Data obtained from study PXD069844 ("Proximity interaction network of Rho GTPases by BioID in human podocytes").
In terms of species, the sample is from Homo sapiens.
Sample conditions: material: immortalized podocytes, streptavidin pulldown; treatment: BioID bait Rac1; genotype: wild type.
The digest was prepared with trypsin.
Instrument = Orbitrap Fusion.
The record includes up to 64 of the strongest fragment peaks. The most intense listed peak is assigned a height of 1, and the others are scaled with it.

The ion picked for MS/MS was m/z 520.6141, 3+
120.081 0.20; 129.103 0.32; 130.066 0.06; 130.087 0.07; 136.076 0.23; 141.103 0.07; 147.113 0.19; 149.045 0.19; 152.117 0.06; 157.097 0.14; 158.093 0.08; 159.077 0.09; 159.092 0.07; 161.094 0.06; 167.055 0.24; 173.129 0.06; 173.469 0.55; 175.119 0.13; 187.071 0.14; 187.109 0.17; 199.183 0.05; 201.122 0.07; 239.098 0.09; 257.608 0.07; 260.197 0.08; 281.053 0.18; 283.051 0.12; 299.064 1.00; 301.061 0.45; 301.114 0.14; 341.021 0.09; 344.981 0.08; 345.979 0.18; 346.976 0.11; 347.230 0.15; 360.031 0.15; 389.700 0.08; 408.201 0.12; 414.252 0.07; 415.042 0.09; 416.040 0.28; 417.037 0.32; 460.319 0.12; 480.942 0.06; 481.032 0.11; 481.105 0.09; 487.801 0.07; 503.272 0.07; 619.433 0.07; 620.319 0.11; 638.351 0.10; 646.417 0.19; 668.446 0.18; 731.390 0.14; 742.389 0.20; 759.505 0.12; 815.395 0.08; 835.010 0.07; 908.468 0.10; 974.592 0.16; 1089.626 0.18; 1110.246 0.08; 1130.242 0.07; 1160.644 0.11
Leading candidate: VGENADSQIK(+58.01)LSIK
Confidence in the match: 75%
Assigned peaks: {"129.103": "a2", "130.087": "y1-NH3", "147.113": "y1", "157.097": "b2", "260.197": "y2", "347.230": "y3", "460.319": "y4", "487.801": "y8++", "646.417": "y5", "759.505": "y6", "974.592": "y8", "1089.626": "y9", "1160.644": "y10"}